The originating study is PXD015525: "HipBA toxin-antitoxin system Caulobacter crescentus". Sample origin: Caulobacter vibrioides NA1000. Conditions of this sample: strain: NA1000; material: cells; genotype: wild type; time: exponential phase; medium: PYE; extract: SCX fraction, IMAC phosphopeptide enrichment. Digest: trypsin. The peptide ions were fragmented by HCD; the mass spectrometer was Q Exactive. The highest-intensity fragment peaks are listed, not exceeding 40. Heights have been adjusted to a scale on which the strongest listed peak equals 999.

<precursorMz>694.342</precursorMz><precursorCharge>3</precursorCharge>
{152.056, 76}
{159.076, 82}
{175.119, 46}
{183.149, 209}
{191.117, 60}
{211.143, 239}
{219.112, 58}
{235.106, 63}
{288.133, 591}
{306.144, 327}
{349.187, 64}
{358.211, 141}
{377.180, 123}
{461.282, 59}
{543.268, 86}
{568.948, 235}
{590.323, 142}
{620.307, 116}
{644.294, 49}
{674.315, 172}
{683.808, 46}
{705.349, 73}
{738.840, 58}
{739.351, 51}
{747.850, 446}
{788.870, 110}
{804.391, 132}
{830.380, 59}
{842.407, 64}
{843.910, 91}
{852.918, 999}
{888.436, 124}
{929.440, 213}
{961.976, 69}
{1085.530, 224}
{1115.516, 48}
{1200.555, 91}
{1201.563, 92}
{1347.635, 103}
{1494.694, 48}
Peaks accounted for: 461.282 y4, 590.323 y5, 705.349 y6, 842.407 y7, 929.440 y8, 1085.530 y10, 543.268 y10 2+, 1200.555 y11, 1347.635 y12, 674.315 y12 2+, 1494.694 y13, 747.850 y13 2+, 804.391 y14 2+, 852.918 y15 2+, 888.436 y16 2+, 961.976 y17 2+, 159.076 b2, 306.144 b3, 377.180 b4, 738.840 y13-H2O 2+, 843.910 y15-H2O 2+, 288.133 b3-H2O, 349.187 a4, 183.149 int PL-CO, 191.117 int FA-CO, 211.143 int PL, 219.112 int FA, 235.106 int SF, 358.211 int PLF, 620.307 int PLFFD, 1201.563 y11 iso1
Best match: ASFAPLFFDGVSHDESARK (prob. 0.99)
PTMs: none; Molecular formula: C94H137N25O29; Intensity explained: 88%; Bonds covered: 13 of 18; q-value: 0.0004; Source protein: 6-phosphogluconolactonase (pgl, Q9A6N1); Residues the ladder does not order: A1-S2, G10-V11, S16-K19